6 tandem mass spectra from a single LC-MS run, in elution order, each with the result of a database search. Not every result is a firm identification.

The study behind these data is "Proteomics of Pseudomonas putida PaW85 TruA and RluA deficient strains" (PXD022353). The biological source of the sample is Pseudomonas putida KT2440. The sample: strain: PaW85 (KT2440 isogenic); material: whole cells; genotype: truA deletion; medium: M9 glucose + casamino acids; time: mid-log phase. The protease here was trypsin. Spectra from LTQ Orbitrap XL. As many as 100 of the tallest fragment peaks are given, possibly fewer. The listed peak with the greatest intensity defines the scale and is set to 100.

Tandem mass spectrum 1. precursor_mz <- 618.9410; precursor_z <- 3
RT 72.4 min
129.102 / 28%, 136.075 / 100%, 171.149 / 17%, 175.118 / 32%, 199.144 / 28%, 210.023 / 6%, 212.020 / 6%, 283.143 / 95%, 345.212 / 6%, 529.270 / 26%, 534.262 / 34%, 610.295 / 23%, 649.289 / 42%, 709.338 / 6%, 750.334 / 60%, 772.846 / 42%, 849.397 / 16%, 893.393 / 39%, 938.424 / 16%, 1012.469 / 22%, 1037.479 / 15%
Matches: {"FYSDSDKYVTN[Deamidated]GSTNR": "90%"}
What each peak is:
* 136.08 = immonium Y
* 175.12 = y1
* 283.14 = a2
* 534.26 = y5
* 649.29 = y6
* 750.33 = y7
* 772.85 = y14^2
* 849.40 = y8
* 1012.47 = y9

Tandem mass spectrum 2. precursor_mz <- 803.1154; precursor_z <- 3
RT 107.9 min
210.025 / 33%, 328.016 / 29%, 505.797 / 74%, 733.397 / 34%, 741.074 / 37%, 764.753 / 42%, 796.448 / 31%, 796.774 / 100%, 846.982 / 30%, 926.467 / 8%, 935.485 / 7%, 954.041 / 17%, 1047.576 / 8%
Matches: {"LAGAGETIKVPSVGDRPPRELSR via the M+2 peak": "60%"}
What each peak is:
* 505.80 = y8^2
* 733.40 = y13^2
* 741.07 = y21^3
* 764.75 = y22^3
* 796.45 = precursor-18^3
* 796.77 = precursor-17^3
* 846.98 = y15^2
* 954.04 = y17^2

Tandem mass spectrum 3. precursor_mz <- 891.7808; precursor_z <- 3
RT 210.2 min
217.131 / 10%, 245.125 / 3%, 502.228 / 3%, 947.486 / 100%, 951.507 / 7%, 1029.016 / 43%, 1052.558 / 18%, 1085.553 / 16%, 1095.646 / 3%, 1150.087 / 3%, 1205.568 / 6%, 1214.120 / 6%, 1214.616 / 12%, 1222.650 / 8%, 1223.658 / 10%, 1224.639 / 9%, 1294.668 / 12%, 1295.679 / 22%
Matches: {"LMEQ[Deamidated]LYPGDEERDPNVIEVLVGR via the M+1 peak": "45%", "LMEQLYPGDEERDPNVIEVLVGR via the M+2 peak": "40%"}
What each peak is under the best match:
* 947.49 = y17^2
* 1029.02 = y18^2
* 1085.55 = y19^2
* 1095.65 = y10
* 1150.09 = y20^2
* 1214.62 = y21^2

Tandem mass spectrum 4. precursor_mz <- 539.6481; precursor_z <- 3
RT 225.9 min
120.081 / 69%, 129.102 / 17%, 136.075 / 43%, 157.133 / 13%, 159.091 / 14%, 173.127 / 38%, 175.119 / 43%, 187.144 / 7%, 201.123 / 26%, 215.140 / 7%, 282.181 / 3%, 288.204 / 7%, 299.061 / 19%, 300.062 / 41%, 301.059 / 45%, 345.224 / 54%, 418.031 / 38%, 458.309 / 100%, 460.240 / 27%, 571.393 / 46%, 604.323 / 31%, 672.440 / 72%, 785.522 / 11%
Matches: {"LSVTSDVELTLLAVR via the M+1 peak": "80%", "LSISSDVELTLLAVR via the M+1 peak": "15%"}
What each peak is under the best match:
* 173.13 = a2
* 175.12 = y1
* 187.14 = internal-LT-28
* 201.12 = b2
* 215.14 = internal-LT
* 282.18 = b3-18
* 345.22 = y3
* 458.31 = y4
* 571.39 = y5
* 672.44 = y6
* 785.52 = y7

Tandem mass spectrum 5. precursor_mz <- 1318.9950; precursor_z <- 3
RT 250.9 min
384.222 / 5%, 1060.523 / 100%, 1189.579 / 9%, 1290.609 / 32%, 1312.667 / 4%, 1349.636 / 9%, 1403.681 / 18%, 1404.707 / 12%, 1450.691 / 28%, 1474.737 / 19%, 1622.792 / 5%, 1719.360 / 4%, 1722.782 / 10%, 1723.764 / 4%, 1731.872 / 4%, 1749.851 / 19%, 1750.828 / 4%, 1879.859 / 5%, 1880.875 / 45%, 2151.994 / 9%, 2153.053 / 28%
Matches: {"FGNEQQKEQFLTPLATGAMLGAFALTEPQAGSDASSLK via the M+1 peak": "60%"}
What each peak is:
* 1060.52 = y11
* 1189.58 = y12
* 1290.61 = y13
* 1312.67 = precursor-18^3
* 1349.64 = b11
* 1403.68 = y14
* 1450.69 = b12
* 1474.74 = y15
* 1731.87 = b15
* 1749.85 = y18

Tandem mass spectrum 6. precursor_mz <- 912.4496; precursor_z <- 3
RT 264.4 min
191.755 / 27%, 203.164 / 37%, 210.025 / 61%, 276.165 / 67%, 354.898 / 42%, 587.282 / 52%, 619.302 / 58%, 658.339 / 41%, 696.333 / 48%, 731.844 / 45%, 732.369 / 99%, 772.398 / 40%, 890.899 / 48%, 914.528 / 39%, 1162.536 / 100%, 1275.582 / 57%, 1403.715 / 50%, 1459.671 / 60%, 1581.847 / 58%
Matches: {"LAN[Deamidated]GTEISVADFIQIDEWIDIDTR": "55%"}
What each peak is:
* 276.17 = y2
* 619.30 = y5
* 1162.54 = y9